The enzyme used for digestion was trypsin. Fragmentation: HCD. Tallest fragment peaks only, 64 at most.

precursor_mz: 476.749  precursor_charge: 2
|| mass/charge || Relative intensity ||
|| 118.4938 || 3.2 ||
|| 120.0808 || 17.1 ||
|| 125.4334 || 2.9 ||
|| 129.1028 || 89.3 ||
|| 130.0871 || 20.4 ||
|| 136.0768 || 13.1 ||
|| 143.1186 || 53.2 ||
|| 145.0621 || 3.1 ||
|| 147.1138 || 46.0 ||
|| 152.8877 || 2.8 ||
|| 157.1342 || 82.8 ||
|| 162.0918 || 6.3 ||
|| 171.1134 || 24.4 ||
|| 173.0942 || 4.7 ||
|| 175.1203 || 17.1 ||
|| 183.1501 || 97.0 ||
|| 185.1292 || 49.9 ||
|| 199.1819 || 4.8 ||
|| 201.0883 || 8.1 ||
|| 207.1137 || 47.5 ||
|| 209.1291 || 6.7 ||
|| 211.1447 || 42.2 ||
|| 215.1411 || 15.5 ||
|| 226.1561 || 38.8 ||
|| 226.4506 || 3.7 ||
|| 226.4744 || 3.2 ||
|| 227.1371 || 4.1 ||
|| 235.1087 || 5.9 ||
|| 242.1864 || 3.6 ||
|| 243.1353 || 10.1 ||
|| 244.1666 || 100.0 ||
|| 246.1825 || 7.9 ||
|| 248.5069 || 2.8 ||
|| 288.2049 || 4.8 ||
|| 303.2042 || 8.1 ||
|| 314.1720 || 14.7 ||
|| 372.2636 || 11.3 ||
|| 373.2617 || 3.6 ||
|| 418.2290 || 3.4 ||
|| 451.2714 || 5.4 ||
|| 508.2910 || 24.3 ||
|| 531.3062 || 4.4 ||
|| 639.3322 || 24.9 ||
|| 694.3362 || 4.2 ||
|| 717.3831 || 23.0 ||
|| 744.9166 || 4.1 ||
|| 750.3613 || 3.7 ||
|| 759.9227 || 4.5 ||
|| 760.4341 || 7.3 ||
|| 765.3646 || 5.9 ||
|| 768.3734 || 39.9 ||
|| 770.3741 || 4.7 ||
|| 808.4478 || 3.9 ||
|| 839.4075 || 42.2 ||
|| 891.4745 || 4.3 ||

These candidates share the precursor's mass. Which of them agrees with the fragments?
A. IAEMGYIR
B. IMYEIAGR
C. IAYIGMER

A, i.e. IAEMGYIR. Matched b and y ions: 9 for A, 2 for B and 4 for C.

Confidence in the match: 99%
Matched peaks: imm. Y at 136.0768 | a2+ at 157.1342 | y1+ at 175.1203 | b2+ at 185.1292 | y2+ at 288.2049 | b3+ at 314.1720 | y3+ at 451.2714 | y4+ at 508.2910 | y5+ at 639.3322 | y6-H2O+ at 750.3613 | y6+ at 768.3734 | y7+ at 839.4075